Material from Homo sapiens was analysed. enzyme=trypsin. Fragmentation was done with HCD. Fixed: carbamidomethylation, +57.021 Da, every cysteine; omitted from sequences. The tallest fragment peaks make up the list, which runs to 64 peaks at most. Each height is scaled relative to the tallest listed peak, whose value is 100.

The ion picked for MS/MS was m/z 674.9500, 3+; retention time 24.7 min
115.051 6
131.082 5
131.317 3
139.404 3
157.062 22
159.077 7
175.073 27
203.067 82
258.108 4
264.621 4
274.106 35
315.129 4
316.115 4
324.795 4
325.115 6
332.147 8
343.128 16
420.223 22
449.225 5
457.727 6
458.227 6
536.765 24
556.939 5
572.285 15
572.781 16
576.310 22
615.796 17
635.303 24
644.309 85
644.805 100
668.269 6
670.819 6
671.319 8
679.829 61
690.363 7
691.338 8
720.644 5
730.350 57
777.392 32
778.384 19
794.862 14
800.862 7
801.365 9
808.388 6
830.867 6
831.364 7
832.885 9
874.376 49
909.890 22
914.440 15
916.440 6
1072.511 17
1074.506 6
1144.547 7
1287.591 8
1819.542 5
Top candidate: (carb)-SDASCTAGSAGTHSNGVSTGR
Confidence: 90%
Molecular formula: C75H123N29O35S; Calculated mass: 2021.8457 Da; Precursor mass error: -8.7 ppm; Matched intensity: 61%; Source protein: P2X purinoceptor 4 (P2RX4, Q99571); Position in protein: 128-148; Residues the ladder does not order: S1-C5, G11-T12, G16-V17, S18-R21
Identified fragments: 131.082 -> internal-AS-CO, 159.077 -> internal-AS, 274.106 -> internal-DAS, 420.223 -> y4+, 457.727 -> y9++, 458.227 -> y9++ M+1, 536.765 -> y11++, 572.285 -> y12++, 572.781 -> y12++ M+1, 576.310 -> y6+, 615.796 -> y13++, 635.303 -> y14-H2O++, 644.309 -> y14++, 644.805 -> y14++ M+1, 670.819 -> y15-H2O++, 671.319 -> y15-NH3++, 679.829 -> y15++, 690.363 -> y7+, 730.350 -> y16++, 777.392 -> y8+, 801.365 -> y17-H2O++, 914.440 -> y9+, 1072.511 -> y11+, 1287.591 -> y14+